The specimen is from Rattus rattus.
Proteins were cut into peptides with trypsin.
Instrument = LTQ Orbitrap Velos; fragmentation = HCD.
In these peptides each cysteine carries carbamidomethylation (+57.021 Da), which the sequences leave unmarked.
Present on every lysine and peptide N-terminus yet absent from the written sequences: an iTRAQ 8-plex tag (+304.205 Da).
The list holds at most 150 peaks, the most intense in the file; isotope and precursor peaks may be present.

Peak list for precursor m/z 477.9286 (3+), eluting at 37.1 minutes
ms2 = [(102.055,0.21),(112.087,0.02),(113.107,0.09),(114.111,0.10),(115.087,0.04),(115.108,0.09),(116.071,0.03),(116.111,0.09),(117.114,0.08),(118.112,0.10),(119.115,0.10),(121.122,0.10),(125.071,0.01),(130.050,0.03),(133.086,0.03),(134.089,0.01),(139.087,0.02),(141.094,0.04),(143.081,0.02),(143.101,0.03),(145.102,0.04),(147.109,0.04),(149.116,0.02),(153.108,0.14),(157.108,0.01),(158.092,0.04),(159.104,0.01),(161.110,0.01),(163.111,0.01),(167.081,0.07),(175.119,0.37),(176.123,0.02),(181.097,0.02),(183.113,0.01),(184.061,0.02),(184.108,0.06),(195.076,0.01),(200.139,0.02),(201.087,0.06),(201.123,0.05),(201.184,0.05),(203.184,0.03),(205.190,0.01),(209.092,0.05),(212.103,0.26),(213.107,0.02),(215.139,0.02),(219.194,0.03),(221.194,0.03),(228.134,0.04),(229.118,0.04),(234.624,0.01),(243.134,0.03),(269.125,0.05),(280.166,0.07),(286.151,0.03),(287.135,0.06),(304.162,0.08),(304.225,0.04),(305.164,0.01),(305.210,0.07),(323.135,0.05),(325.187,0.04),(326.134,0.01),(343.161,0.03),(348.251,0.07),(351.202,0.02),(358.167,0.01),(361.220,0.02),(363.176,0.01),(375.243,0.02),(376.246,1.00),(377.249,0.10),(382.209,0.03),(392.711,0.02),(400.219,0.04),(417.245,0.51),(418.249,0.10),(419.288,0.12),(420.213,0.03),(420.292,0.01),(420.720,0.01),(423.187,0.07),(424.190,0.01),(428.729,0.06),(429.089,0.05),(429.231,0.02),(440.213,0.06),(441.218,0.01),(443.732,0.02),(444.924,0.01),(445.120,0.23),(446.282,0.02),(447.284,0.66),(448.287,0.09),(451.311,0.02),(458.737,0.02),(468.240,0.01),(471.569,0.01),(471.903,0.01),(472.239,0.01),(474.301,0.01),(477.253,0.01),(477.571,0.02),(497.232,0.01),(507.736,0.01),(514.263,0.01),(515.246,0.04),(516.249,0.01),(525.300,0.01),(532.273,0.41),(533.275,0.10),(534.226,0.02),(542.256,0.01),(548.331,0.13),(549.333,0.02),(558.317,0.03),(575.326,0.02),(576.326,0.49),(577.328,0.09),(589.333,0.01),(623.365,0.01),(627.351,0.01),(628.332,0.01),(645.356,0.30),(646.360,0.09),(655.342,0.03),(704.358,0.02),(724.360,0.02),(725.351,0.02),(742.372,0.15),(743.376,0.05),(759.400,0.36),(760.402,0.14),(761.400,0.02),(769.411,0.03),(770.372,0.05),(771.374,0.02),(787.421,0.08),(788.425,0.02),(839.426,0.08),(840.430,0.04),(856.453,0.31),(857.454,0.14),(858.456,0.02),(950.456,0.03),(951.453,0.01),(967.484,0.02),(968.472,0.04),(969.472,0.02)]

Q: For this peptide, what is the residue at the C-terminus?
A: Arginine, R.

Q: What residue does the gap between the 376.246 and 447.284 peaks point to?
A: The interval measures 71.038 and matches alanine (A), residue mass 71.037.

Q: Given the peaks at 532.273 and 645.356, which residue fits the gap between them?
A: The spacing of 113.083 matches leucine or isoleucine (L/I), whose residue mass is 113.084.

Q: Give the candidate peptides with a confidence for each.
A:
- AAEPNLDLER, 0.99

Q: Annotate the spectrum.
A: y1 (175.12), y2 (304.16), y3 (417.25), y4 (532.27), y5 (645.36), y6 (759.40), y7 (856.45), y7(2+) (428.73), b1 (376.25), b2 (447.28), b3 (576.33), b5 (787.42), y1-H2O (157.11), y1-NH3 (158.09), y2-H2O (286.15), y2-NH3 (287.14), y3-NH3 (400.22), y4-H2O (514.26), y4-NH3 (515.25), y5-H2O (627.35), y5-NH3 (628.33), y6-NH3 (742.37), y7-NH3 (839.43), y7-NH3(2+) (420.21), y8-H2O (967.48), y8-NH3 (968.47), b3-H2O (558.32), b5-H2O (769.41), a1 (348.25), a2 (419.29), a3 (548.33), int. PN-CO (184.11), int. NL-CO (200.14), int. AE (201.09), int. LD-CO (201.12), int. PN (212.10), int. LE-CO (215.14), int. NL (228.13), int. LD (229.12), int. LE (243.13), int. PNL (325.19), int. NLD (343.16), int. PNLD (440.21), imm E (102.06), imm R-NH3 (112.09), intact tag (305.21), tag reporter (113.11), tag reporter (114.11), tag reporter (115.11), tag reporter (116.11), tag reporter (117.11), tag reporter (118.11), tag reporter (119.12), tag reporter (121.12), y1 isotope (176.12), int. PN isotope (213.11), y2 isotope (305.16), b1 isotope (377.25), y3 isotope (418.25), a2 isotope (420.29), y7-NH3(2+) isotope (420.72), y7(2+) isotope (429.23), int. PNLD isotope (441.22), b2 isotope (448.29), y4-NH3 isotope (516.25), y4 isotope (533.28), a3 isotope (549.33), b3 isotope (577.33), y5 isotope (646.36), y6-NH3 isotope (743.38), y6 isotope (760.40), y6 2nd isotope (761.40), b5 isotope (788.43), y7-NH3 isotope (840.43), y7 isotope (857.45), y7 2nd isotope (858.46), y8-NH3 isotope (969.47)

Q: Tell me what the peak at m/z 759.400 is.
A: The ion observed at m/z 759.400 is y6. It represents the last 6 residues (NLDLER), charge 1+.